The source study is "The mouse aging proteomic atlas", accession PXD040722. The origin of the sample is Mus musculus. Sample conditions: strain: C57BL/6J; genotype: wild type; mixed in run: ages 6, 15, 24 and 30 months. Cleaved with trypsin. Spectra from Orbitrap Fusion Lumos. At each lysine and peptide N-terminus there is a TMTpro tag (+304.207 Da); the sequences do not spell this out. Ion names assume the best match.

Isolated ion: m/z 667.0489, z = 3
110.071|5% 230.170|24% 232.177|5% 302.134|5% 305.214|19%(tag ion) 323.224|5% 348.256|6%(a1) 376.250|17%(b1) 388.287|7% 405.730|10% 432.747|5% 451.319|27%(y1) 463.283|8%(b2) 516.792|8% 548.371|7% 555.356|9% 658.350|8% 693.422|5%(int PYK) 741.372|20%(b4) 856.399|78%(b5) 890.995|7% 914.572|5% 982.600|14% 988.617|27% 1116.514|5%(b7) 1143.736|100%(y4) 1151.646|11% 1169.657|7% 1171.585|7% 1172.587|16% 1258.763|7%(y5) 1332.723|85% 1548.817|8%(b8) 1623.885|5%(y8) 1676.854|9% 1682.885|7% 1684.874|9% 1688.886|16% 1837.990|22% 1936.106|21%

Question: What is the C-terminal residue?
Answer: Lysine, K.

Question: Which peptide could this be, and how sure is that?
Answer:
1) ASYDDPYKK (very high, 99%)

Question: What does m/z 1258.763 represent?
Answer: The peak at m/z 1258.763 comes from y5, that is, the last 5 residues (DPYKK), charge 1+.

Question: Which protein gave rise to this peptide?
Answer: RNA-binding protein 14 (Rbm14, Q8C2Q3), residues 586 to 594.

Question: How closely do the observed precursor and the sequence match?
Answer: theoretical_mz=667.0487; error=+0.2 ppm.

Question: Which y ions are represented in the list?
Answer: y1, y4, y5 and y8.